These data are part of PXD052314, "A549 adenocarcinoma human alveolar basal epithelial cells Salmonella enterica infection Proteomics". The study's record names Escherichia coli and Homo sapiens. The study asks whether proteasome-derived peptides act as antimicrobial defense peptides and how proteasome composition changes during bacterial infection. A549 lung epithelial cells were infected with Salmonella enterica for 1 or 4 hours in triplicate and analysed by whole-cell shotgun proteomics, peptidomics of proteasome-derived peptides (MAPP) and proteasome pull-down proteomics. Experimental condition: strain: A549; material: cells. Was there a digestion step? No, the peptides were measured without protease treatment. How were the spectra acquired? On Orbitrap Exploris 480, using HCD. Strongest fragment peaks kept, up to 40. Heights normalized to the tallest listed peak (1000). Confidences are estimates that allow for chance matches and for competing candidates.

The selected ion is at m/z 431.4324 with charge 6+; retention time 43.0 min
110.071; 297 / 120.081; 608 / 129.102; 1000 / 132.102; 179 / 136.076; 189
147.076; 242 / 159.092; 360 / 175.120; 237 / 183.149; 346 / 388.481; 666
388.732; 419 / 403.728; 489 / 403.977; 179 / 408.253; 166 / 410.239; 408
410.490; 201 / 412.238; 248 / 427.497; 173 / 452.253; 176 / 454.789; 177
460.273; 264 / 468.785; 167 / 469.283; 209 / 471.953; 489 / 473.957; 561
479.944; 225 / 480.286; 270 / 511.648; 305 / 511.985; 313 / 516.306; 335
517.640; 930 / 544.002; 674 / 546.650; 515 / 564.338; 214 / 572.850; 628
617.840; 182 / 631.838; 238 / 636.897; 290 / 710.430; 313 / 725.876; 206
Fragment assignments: [(120.081, "immonium F"), (175.120, "y1"), (468.785, "b8-H2O(2+)"), (473.957, "y11(3+)"), (511.648, "y12(3+)"), (511.985, "y12(3+) isotope"), (516.306, "y8(2+)"), (544.002, "y13(3+)"), (564.338, "y9-NH3(2+)"), (572.850, "y9(2+)"), (636.897, "y10(2+)"), (710.430, "y11(2+)")]
Best match: EIRVKTNLPIFKLKESTVRRR
Confidence: probable
Chemical formula: C115H203N37O30; Calculated monoisotopic mass: 2582.5497 Da; Intensity explained: 33%; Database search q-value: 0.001; From protein: Sorting nexin-3 (SNX3, O60493); Protein positions: 50-70; Neutral mass: 2582.551 Da